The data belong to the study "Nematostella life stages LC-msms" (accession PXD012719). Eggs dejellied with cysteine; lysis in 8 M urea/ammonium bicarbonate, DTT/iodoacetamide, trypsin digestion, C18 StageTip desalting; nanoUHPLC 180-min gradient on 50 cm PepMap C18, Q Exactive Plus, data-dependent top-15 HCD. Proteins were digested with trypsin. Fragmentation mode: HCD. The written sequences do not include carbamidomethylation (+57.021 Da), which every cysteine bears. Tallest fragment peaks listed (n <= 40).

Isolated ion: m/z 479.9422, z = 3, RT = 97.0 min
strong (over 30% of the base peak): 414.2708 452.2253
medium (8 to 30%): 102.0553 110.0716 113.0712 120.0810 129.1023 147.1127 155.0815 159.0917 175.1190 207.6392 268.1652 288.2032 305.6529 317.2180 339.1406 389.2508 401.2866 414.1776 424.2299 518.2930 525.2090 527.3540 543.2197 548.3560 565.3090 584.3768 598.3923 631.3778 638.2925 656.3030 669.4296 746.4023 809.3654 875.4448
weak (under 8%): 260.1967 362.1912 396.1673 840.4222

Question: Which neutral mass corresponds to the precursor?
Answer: Using (m/z − 1.00728) × 3, the mass is 1436.805 Da.

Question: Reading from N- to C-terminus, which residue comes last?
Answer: Lysine, i.e. K.

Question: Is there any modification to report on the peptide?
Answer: Negative.

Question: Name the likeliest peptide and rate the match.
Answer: EFHELIAAIPGIK, probability 0.99

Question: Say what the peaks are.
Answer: 102.0553 a1 | 110.0716 imm. H | 120.0810 imm. F | 129.1023 y1-H2O | 147.1127 y1 | 155.0815 int(PG) | 207.6392 y4²⁺ | 260.1967 y2 | 268.1652 int(IPG) | 317.2180 y3 | 396.1673 b3-H2O | 414.1776 b3 | 414.2708 y4 | 525.2090 b4-H2O | 527.3540 y5 | 543.2197 b4 | 598.3923 y6 | 638.2925 b5-H2O | 656.3030 b5 | 669.4296 y7 | 840.4222 b7